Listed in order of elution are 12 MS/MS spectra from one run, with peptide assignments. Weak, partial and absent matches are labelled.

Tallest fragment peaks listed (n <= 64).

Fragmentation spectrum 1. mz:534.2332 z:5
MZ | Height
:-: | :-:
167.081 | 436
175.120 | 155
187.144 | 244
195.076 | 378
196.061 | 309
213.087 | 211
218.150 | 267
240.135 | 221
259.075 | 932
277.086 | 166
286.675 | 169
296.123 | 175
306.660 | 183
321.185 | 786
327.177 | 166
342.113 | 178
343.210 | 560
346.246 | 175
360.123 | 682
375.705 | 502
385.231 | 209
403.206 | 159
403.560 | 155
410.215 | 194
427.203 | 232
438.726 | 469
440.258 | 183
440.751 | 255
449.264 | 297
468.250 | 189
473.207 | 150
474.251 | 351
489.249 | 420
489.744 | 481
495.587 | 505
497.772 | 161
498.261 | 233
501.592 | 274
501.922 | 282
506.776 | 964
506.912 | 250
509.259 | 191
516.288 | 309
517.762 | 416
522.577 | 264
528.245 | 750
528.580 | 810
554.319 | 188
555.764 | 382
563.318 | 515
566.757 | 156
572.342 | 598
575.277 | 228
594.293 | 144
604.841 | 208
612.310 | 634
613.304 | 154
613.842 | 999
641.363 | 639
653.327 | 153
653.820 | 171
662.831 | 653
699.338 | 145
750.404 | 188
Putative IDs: no confident match

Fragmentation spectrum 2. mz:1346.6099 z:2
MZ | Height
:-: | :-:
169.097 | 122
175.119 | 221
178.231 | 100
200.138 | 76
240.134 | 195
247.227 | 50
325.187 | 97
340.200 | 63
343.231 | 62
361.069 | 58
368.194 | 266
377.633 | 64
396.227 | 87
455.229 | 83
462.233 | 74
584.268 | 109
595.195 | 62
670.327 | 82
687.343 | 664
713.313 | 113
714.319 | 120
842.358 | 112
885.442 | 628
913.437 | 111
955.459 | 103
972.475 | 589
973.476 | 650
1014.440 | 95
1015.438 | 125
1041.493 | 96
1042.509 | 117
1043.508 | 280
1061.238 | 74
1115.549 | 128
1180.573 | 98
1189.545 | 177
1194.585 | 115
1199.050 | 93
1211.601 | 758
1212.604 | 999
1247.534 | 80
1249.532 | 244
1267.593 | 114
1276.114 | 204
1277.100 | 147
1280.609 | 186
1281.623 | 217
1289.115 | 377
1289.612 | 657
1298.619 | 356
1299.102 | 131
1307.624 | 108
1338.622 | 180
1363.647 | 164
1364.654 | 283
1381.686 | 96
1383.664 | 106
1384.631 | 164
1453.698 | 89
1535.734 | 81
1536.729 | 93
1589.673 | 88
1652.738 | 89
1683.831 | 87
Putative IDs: {"AKPAAQSEEET[Phospho]ATSPAASPTPQSAER": "35%", "AKPAAQSEEETAT[Phospho]SPAASPTPQSAER": "25%", "AKPAAQSEEETATS[Phospho]PAASPTPQSAER": "20%"}
The doubt is over which residue is modified.
Source protein: Eukaryotic translation initiation factor 3 subunit B (Eif3b, Q8JZQ9)
Organism: Mus musculus
Explained peaks, taking the likeliest candidate:
175.119: y1
200.138: b2
240.134: int(PAA)
368.194: int(PAAQ)
462.233: y4
584.268: int(PAAQSE)
687.343: y6
885.442: y8
955.459: y9-NH3
972.475: y9
973.476: y9 isotope
1041.493: b10
1043.508: y10
1194.585: y12-NH3
1211.601: y12
1212.604: y12 isotope
1280.609: y13-H2O
1281.623: y13-NH3
1298.619: y13
1381.686: y14-H2O
1453.698: y15-NH3

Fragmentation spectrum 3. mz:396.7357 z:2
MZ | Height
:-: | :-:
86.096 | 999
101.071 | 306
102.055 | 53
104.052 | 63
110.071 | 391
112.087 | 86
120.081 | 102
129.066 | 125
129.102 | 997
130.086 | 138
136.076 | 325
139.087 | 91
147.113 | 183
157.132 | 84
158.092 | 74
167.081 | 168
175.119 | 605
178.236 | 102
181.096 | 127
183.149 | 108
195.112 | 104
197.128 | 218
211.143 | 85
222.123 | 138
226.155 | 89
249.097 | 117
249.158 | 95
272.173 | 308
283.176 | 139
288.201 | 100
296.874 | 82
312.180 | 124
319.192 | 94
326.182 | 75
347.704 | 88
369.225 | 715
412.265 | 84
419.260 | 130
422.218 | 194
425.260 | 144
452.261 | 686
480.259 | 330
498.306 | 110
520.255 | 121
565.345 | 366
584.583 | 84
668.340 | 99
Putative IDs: no peptide assigned

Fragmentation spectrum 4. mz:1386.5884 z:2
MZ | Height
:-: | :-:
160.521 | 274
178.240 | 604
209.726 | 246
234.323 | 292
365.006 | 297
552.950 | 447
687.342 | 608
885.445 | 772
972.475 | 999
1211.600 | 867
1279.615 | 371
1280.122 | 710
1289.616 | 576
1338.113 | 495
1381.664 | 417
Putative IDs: {"AKPAAQS[Phospho]EEETATS[Phospho]PAASPTPQSAER": "35%", "AKPAAQSEEET[Phospho]ATS[Phospho]PAASPTPQSAER": "20%"}
The doubt is over which residue is modified.
Explained peaks, taking the likeliest candidate:
687.342: y6
885.445: y8
972.475: y9
1211.600: y12
1381.664: y14-H3PO4

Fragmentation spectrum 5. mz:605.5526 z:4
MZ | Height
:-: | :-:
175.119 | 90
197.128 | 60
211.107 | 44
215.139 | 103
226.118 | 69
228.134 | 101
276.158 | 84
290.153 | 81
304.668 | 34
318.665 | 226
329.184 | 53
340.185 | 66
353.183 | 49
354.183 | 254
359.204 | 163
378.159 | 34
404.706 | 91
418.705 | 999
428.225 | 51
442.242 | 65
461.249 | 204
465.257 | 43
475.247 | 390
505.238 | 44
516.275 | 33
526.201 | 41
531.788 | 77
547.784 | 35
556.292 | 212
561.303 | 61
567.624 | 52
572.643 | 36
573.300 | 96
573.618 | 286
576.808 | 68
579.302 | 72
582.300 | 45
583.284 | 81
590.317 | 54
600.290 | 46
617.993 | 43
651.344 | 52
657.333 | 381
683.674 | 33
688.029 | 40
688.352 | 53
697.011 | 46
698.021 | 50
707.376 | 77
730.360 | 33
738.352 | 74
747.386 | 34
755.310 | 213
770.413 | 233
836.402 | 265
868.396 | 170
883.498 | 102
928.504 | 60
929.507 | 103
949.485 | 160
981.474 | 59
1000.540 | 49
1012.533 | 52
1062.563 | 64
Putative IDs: unidentified

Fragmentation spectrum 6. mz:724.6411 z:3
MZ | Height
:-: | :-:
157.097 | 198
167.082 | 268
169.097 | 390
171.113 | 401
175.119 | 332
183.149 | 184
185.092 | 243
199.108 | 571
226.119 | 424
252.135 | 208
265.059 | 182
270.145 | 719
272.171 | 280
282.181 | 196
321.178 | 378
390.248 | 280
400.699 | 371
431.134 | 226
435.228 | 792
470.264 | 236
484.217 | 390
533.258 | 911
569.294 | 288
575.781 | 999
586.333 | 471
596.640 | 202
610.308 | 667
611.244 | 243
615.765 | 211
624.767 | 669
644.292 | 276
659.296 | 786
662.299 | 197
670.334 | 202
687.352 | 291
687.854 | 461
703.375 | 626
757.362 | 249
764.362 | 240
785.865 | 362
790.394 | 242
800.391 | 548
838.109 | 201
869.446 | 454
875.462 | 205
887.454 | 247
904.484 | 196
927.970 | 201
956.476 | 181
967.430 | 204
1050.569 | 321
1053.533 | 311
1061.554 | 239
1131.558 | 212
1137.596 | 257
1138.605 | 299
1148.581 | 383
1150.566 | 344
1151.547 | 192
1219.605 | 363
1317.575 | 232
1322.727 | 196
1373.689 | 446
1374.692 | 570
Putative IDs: {"MGPSSSPIPS[Phospho]PSPS[Phospho]PTDSKR": "90%"}
Modified residues: phosphorylation on S10 and phosphorylation on S14
Matched intensity: 24%
Source protein: Protein kinase C gamma type (Prkcg, P63318)
Organism: Mus musculus
Explained peaks:
175.119: y1
390.248: y3
435.228: y8-H3PO4 2+
484.217: y8 2+
569.294: int(PSSSPI)
659.296: y12-H3PO4 2+
703.375: y6
757.362: b8
764.362: y14-H3PO4 2+
869.446: y8-H3PO4
956.476: y9-H3PO4
967.430: y8
1053.533: y10-H3PO4
1317.575: y12-H3PO4

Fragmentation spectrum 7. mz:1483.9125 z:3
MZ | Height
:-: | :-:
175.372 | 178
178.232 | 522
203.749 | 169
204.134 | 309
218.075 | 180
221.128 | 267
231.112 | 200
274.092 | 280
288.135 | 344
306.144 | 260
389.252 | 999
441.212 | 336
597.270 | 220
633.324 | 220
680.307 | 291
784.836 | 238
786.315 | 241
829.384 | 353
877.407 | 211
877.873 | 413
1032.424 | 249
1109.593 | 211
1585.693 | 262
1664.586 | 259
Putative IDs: no reliable match

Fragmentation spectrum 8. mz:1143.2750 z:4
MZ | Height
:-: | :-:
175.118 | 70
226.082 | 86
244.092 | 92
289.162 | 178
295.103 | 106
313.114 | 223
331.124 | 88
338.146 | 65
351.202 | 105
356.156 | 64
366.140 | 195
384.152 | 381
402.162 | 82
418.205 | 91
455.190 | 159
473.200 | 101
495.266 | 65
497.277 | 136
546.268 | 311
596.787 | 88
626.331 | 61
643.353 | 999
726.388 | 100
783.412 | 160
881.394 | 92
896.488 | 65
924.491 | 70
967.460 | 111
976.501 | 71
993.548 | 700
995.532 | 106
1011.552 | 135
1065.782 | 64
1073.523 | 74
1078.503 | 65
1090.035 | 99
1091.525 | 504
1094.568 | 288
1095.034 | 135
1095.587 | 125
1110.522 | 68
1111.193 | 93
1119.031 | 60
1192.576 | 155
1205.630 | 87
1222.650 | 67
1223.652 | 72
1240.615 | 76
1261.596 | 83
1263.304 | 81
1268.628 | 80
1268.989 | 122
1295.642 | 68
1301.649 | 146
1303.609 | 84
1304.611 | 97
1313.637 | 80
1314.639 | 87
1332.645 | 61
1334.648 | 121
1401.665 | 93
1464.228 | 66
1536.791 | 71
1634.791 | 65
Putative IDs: not identified

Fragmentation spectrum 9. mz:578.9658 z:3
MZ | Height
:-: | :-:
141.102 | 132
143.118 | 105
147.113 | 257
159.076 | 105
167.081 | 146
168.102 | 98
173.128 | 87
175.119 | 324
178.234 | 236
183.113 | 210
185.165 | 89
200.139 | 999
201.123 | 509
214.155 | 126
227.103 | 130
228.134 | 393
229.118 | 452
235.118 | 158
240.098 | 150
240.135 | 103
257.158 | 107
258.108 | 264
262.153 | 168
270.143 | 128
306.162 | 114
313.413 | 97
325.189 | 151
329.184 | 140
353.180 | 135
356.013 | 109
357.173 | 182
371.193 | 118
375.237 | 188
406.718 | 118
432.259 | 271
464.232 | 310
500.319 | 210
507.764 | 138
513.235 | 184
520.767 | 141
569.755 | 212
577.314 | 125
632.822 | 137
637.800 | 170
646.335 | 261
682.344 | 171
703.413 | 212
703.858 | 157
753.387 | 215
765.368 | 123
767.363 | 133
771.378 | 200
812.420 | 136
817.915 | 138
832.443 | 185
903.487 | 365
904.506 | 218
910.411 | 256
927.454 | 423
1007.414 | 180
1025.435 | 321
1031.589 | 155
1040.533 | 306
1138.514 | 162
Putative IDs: unidentified

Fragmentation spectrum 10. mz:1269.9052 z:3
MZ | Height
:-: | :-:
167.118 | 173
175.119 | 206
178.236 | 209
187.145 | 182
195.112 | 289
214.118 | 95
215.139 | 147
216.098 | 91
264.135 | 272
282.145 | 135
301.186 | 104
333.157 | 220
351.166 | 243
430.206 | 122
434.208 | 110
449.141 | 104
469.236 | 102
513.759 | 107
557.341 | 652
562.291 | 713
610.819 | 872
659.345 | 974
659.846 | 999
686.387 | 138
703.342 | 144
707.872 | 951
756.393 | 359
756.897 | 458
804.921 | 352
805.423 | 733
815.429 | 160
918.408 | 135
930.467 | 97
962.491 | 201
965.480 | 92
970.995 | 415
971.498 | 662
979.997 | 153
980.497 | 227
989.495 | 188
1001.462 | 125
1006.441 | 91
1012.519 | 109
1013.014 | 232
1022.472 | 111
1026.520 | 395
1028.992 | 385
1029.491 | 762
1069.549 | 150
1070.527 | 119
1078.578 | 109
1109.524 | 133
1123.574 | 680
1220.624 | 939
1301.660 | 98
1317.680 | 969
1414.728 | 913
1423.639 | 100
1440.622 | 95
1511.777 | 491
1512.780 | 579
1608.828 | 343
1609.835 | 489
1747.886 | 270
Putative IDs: {"TLGSQS[Phospho]FNTSDSTMLTPPSS[Phospho]PPPPPPPNEEPATLR": "15%", "TLGS[Phospho]QSFNTSDSTMLTPPSS[Phospho]PPPPPPPNEEPATLR": "10%", "TLGSQSFNTS[Phospho]DSTMLTPPSS[Phospho]PPPPPPPNEEPATLR": "10%", "TLGSQSFNTSDSTMLT[Phospho]PPSS[Phospho]PPPPPPPNEEPATLR": "5%"}
The doubt is over which residue is modified.
Explained peaks, taking the likeliest candidate:
167.118: int(PP-CO)
175.119: y1
187.145: a2
195.112: int(PP)
215.139: b2
216.098: int(SQ)
264.135: int(PPS-H2O)
282.145: int(PPS)
449.141: int(PPSS[Phospho])
469.236: b5-H2O
513.759: y9 2+
557.341: y5
562.291: y10 2+
610.819: y11 2+
659.345: y12 2+
659.846: y12 2+ isotope
686.387: y6
703.342: b7-H3PO4
707.872: y13 2+
756.393: y14 2+
756.897: y14 2+ isotope
804.921: y15 2+
815.429: y7
979.997: y19-H3PO4 2+
980.497: y19-H3PO4 2+ isotope
1026.520: y9
1028.992: y19 2+
1029.491: y19 2+ isotope
1123.574: y10
1220.624: y11
1317.680: y12
1414.728: y13
1511.777: y14
1512.780: y14 isotope
1608.828: y15
1609.835: y15 isotope

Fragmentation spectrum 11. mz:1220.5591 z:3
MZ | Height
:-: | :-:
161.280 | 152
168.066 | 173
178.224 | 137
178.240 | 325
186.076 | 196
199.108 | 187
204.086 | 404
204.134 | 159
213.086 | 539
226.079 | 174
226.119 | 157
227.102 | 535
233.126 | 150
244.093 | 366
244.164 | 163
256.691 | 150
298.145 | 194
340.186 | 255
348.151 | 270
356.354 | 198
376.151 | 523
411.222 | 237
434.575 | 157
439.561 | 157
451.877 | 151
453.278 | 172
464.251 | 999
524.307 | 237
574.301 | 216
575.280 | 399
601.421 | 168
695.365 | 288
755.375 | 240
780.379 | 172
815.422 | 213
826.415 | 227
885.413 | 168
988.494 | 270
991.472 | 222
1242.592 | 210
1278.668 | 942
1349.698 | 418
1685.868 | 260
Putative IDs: no confident match

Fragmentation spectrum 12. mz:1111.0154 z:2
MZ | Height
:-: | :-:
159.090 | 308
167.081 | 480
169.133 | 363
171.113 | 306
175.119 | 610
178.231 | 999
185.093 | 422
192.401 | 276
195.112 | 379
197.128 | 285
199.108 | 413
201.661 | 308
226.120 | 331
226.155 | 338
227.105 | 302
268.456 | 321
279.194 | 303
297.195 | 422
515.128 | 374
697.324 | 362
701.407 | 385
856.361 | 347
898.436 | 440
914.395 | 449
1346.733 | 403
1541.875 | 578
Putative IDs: unassigned

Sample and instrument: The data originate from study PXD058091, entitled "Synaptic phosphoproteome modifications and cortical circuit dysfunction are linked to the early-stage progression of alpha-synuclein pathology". Organism(s): Mus musculus. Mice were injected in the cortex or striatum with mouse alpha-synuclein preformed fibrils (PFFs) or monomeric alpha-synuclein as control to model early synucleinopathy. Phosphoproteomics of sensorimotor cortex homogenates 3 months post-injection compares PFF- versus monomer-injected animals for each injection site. The sample: strain: C57; material: sensorimotor cortex homogenate; treatment: monomeric alpha-synuclein (control); time: 3 months post-injection; extract: phosphopeptide enrichment (PolyMAC). Digested with trypsin. Acquisition details: instrument Orbitrap Fusion Lumos, fragmentation HCD.